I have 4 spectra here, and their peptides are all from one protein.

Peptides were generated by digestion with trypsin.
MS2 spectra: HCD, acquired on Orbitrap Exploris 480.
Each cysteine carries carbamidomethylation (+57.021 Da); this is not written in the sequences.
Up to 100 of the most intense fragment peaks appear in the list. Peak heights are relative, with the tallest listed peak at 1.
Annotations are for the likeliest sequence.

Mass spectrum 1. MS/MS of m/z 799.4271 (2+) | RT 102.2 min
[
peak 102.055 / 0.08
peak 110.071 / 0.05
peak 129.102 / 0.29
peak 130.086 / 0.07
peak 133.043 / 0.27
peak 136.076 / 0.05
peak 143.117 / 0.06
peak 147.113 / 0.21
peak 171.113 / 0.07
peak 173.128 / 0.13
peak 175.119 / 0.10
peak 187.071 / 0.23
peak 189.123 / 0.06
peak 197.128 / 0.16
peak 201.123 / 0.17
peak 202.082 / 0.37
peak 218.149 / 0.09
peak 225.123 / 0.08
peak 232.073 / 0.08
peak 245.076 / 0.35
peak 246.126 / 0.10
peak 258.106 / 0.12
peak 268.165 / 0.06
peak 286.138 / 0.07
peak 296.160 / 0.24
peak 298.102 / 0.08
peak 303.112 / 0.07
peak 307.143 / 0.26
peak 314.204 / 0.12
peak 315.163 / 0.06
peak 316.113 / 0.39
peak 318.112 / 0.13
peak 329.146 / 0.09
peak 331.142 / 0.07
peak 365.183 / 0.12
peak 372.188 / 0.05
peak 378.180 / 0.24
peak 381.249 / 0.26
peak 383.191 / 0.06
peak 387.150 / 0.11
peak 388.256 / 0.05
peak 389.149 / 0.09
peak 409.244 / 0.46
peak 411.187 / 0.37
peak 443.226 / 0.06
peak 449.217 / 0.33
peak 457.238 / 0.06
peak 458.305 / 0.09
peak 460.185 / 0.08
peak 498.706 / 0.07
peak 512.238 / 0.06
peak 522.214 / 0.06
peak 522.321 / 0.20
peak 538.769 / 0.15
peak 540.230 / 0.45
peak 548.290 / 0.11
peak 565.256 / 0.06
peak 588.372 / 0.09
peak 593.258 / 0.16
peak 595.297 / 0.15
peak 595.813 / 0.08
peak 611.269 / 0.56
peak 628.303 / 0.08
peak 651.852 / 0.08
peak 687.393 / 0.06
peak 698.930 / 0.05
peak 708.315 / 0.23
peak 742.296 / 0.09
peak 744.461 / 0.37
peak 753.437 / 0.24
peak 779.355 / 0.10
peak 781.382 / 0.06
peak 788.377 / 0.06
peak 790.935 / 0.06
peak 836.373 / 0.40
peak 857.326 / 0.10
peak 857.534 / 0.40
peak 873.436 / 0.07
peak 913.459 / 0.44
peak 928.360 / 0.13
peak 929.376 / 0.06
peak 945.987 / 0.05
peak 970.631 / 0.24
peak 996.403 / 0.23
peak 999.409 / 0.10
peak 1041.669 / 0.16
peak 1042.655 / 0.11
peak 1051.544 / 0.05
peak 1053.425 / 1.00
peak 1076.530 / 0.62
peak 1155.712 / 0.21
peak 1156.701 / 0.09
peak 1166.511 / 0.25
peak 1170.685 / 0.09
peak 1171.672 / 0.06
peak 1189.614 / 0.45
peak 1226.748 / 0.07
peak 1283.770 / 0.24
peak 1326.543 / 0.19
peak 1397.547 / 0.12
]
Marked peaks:
175.119,y(1)
458.305,y(4)
753.437,y(7)
913.459,y(8)
457.238,y(8)++
1076.530,y(9)
538.769,y(9)++
1189.614,y(10)
651.852,y(11)++
225.123,b(2)
296.160,b(3)
409.244,b(4)
197.128,a(2)
268.165,a(3)
381.249,a(4)
110.071,immonium H
133.043,immonium C(cam)
136.076,immonium Y
Possible identities:
1. [Gln->pyro-Glu]-QIAILYCGTHGLLR 0.99
Further peaks fit a co-eluting peptide: SNLGANAILGVSLAVAK [z=2] - y(1) 147.113, b(2) 202.082, y(2) 218.149, b(4) 372.188, y(4) 388.256, b(5) 443.226, y(6) 588.372, b(7) 628.303, y(8) 744.461, y(10) 970.631, y(11) 1041.669, y(12) 1155.712, y(13) 1226.748, y(14) 1283.770

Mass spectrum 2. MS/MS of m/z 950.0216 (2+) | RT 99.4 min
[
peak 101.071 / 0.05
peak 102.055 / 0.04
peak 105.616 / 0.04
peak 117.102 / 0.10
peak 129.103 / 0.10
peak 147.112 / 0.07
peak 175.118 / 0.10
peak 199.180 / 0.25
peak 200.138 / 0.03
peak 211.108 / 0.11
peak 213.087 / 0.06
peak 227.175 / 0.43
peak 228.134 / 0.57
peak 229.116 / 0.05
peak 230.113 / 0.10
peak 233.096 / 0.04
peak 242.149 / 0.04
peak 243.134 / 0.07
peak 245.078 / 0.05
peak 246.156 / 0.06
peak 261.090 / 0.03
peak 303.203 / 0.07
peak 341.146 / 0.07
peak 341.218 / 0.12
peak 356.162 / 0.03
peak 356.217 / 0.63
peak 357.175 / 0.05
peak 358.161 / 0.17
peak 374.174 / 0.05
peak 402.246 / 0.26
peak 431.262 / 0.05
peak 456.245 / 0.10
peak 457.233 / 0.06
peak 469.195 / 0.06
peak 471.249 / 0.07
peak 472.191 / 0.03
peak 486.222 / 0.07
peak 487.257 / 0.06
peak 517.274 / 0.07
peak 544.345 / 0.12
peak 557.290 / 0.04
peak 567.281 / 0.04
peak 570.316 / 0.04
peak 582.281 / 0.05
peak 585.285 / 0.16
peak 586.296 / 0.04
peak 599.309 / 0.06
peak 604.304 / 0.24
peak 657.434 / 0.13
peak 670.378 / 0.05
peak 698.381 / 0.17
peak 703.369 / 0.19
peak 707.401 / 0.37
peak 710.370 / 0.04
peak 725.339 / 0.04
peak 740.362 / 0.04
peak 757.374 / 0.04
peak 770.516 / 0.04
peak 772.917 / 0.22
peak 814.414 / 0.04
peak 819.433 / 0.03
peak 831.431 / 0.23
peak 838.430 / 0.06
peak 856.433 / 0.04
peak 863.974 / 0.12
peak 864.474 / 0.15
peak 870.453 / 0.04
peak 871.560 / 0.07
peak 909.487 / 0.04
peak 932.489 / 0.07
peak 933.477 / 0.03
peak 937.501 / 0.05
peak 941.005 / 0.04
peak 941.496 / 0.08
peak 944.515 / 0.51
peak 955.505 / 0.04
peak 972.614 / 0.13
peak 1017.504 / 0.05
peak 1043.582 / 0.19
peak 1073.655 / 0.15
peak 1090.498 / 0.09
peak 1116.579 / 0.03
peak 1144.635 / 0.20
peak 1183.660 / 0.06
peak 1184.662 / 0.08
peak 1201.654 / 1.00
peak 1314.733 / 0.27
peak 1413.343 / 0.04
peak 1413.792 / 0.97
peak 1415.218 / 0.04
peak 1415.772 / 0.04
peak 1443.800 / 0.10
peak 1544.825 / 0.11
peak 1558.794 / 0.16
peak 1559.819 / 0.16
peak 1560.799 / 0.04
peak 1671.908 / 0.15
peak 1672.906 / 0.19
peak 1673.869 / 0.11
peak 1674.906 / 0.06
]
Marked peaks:
175.118,y(1)
246.156,y(2)
402.246,y(4)
517.274,y(5)
604.304,y(6)
703.369,y(7)
831.431,y(8)
944.515,y(9)
1043.582,y(10)
1144.635,y(11)
1201.654,y(12)
1314.733,y(13)
1558.794,y(15)
1671.908,y(16)
228.134,b(2)
341.218,b(3)
456.245,b(4)
585.285,b(5)
698.381,b(6)
856.433,b(8)
955.505,b(9)
586.296,y(6)-H2O
814.414,y(8)-NH3
211.108,b(2)-NH3
567.281,b(5)-H2O
838.430,b(8)-H2O
937.501,b(9)-H2O
200.138,a(2)
557.290,a(5)
670.378,a(6)
941.005,p-H2O++
941.496,p-NH3++
229.116,LD internal
242.149,QL internal
243.134,EI internal
245.078,DE internal
357.175,QLD internal
358.161,LDE internal
486.222,QLDE internal
101.071,immonium Q
102.055,immonium E
1672.906,y(16) isotope
Possible identities:
1. VQLDEIGTVLQVSDGVAR 0.90
Further peaks fit a co-eluting peptide: ILEMPDQTTTIILQGVK [z=2] - y(1) 147.112, b(2) 227.175, y(3) 303.203, b(3) 356.217, y(4) 431.262, b(4) 487.257, y(5) 544.345, y(7) 770.516, y(8) 871.560, y(9) 972.614, y(10) 1073.655, y(13) 1413.792, y(14) 1544.825, y(15) 1673.869

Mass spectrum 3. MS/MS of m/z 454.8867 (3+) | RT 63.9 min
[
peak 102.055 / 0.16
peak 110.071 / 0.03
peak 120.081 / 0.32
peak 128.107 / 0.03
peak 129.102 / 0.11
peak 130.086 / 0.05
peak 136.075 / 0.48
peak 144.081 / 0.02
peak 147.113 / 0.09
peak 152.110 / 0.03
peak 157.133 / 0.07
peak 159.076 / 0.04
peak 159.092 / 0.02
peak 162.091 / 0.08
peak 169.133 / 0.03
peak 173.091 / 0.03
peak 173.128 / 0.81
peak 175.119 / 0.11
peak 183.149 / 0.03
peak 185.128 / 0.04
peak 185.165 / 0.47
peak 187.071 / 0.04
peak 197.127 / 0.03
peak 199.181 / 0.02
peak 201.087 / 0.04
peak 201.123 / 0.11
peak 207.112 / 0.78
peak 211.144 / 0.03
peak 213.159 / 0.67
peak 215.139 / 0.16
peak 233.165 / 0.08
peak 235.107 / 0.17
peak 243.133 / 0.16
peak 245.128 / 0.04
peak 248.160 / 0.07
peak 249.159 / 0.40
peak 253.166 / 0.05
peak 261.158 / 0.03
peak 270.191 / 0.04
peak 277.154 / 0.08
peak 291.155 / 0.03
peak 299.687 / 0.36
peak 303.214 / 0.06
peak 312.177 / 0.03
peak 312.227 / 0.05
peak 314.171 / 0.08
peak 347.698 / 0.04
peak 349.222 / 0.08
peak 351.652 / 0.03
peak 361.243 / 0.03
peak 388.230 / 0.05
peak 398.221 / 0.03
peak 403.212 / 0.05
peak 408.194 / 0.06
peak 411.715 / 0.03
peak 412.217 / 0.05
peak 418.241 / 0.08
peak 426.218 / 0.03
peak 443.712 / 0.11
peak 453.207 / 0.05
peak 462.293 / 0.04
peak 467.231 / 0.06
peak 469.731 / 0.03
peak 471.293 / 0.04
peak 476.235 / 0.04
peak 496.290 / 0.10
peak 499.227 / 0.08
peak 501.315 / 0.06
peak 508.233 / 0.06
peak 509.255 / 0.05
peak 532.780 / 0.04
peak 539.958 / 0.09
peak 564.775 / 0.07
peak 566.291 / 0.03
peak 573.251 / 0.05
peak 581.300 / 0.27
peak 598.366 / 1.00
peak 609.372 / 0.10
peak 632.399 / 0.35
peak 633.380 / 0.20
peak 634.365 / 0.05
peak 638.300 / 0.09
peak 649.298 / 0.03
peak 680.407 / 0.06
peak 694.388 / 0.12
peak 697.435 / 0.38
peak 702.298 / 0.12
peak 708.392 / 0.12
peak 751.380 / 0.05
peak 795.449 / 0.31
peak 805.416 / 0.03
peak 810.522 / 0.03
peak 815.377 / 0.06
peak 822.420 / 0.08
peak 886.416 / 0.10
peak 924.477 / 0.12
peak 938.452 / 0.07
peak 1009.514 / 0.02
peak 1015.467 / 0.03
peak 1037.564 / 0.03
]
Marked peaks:
175.119,y(1)
312.177,y(2)
426.218,y(3)
573.251,y(4)
702.298,y(5)
351.652,y(5)++
815.377,y(6)
408.194,y(6)++
886.416,y(7)
443.712,y(7)++
1015.467,y(8)
508.233,y(8)++
564.775,y(9)++
235.107,b(2)
509.255,y(4)-CH4SO
638.300,y(5)-CH4SO
751.380,y(6)-CH4SO
822.420,y(7)-CH4SO
411.715,y(7)-CH4SO++
476.235,y(8)-CH4SO++
499.227,y(8)-H2O++
532.780,y(9)-CH4SO++
207.112,a(2)
102.055,immonium E
110.071,immonium H
120.081,immonium F
Possible identities:
1. SFLEALEM[Oxidation]NHR 0.99
Further peaks fit a co-eluting peptide: VIVPLVNR [z=2] - b(2) 213.159, b(3) 312.227, y(3) 388.230, y(4) 501.315, y(5) 598.366, y(6) 697.435, y(7) 810.522

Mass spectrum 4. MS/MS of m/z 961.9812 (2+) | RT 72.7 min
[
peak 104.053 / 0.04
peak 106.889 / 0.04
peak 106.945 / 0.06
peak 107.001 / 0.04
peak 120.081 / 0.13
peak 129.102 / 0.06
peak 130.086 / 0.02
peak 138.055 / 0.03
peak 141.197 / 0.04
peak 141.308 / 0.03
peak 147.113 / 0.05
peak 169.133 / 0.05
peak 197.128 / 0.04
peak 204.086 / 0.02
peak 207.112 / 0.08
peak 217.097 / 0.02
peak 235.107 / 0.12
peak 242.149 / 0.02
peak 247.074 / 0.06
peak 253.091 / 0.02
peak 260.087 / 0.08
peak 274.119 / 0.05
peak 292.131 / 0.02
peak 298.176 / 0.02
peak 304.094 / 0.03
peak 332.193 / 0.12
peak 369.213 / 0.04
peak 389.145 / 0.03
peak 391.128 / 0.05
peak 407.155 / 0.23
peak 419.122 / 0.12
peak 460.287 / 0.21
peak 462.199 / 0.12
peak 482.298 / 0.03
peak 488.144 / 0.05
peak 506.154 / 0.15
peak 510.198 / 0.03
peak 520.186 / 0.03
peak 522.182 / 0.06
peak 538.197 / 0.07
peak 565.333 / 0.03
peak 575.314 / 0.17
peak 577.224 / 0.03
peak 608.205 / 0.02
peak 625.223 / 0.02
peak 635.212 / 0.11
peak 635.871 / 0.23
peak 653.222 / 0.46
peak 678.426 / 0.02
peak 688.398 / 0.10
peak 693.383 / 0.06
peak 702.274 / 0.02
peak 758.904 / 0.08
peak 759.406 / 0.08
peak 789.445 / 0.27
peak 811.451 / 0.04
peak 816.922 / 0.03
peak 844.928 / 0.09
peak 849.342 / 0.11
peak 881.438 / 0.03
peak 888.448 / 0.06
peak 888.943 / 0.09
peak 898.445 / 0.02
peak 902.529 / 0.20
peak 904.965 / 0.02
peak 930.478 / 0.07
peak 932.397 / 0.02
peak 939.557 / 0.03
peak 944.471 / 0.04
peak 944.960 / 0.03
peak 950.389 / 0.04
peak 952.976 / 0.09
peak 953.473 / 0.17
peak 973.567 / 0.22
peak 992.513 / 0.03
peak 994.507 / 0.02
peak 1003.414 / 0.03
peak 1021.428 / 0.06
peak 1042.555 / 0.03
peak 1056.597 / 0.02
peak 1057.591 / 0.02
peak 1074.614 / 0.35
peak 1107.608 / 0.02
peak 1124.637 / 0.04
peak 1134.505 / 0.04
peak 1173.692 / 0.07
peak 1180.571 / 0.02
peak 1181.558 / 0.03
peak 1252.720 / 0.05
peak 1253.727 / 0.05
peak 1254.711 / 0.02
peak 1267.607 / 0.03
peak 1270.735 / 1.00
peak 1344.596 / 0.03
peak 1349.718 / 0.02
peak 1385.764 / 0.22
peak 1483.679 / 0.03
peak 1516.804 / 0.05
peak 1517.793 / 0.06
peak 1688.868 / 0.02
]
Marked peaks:
147.113,y(1)
332.193,y(3)
460.287,y(4)
575.314,y(5)
688.398,y(6)
789.445,y(7)
902.529,y(8)
973.567,y(9)
1074.614,y(10)
1173.692,y(11)
1270.735,y(12)
635.871,y(12)++
1385.764,y(13)
693.383,y(13)++
1516.804,y(14)
758.904,y(14)++
844.928,y(16)++
888.448,y(17)++
235.107,b(2)
292.131,b(3)
407.155,b(4)
538.197,b(5)
653.222,b(6)
849.342,b(8)
950.389,b(9)
1021.428,b(10)
1134.505,b(11)
129.102,y(1)-H2O
130.086,y(1)-NH3
1056.597,y(10)-H2O
1057.591,y(10)-NH3
1252.720,y(12)-H2O
217.097,b(2)-H2O
274.119,b(3)-H2O
389.145,b(4)-H2O
520.186,b(5)-H2O
635.212,b(6)-H2O
1003.414,b(10)-H2O
207.112,a(2)
510.198,a(5)
625.223,a(6)
952.976,p-H2O++
953.473,p-NH3++
169.133,PV-CO internal
197.128,PV internal
247.074,DM internal
260.087,SGD internal
298.176,PVT internal
304.094,GDM internal
369.213,PVTA internal
391.128,SGDM internal
419.122,GDMD internal
482.298,PVTAL internal
104.053,immonium M
120.081,immonium F
759.406,y(14)++ isotope
888.943,y(17)++ isotope
1253.727,y(12)-H2O isotope
Possible identities:
1. FSGDMDPVTALTIDKGQK 0.99

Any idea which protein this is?
ATP synthase subunit alpha (atpA, A0A6N2U709, Bacteroides intestinalis).

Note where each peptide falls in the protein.
VQLDEIGTVLQVSDGVAR (25-42), FSGDMDPVTALTIDKGQK (424-441), QIAILYCGTHGLLR (459-472), SFLEALEMNHR (485-495).

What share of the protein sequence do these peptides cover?
Residue count: 61 covered of 528 total (12%).